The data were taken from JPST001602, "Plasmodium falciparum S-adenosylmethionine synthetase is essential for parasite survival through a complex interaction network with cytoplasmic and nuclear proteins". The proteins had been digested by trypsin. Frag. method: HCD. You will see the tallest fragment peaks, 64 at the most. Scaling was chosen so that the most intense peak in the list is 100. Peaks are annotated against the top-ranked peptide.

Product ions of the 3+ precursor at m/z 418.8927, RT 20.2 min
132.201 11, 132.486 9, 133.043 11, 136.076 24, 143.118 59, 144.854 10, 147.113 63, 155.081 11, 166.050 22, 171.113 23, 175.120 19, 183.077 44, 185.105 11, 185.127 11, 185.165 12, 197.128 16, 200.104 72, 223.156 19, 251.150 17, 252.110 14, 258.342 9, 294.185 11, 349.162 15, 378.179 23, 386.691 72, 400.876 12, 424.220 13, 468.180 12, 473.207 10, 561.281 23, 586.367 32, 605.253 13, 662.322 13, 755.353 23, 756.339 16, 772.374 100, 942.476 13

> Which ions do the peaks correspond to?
{"y1 +K": 147.113, "y3 +YN": 424.220, "y4 +H": 561.281, "y6 +PN": 772.374, "y6 2+": 386.691, "y8 +GL": 942.476, "b2 +AQ": 200.104, "y6-NH3": 755.353, "y6-NH3 2+": 378.179, "b2-NH3": 183.077, "internal LG-CO": 143.118, "internal LG": 171.113, "internal NH": 252.110, "internal PNH": 349.162, "Imm-Y": 136.076}

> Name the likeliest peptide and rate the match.
AQLGLPNHYNK
Estimated confidence: 0.99

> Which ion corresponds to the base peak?
Identity of m/z 772.374: y6 - the last 6 residues (PNHYNK), charge 1+.